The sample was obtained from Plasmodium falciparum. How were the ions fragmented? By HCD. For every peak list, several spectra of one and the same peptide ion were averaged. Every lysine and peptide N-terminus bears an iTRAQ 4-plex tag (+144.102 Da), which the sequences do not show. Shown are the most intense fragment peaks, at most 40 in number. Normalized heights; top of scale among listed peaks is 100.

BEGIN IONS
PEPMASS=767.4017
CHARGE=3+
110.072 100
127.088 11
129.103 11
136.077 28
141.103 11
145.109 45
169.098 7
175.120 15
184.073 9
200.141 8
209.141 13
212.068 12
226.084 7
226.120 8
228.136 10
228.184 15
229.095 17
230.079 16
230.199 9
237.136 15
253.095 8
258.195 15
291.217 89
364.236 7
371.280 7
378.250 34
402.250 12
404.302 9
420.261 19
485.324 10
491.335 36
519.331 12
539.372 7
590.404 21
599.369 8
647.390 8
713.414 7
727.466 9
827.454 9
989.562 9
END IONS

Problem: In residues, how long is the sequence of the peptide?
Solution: It has 17 residues.

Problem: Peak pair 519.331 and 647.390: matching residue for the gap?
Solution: The gap equals 128.059 and corresponds to glutamine (Q), which has a residue mass of 128.059.

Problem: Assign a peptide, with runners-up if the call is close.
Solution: ININNNISHM(+15.99)NDIQVEK (98%)

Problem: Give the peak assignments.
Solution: immonium H at 110.07 | whole tag at 145.11 | internal-NI-CO at 200.14 | internal-NI at 228.14 | internal-NN at 229.10 | internal-ND at 230.08 | a1 at 230.20 | b1 at 258.20 | y1 at 291.22 | y2-H2O at 402.25 | y2 at 420.26 | b3 at 485.32 | y3 at 519.33 | b4 at 599.37 | y4 at 647.39 | b5 at 713.41 | b6 at 827.45

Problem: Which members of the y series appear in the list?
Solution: y1, y2, y3 and y4.

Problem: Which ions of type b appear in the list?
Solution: b1, b3, b4, b5 and b6.

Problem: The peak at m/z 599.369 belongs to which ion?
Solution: Assignment for m/z 599.369: b4, i.e. the first 4 residues (ININ), charge 1+.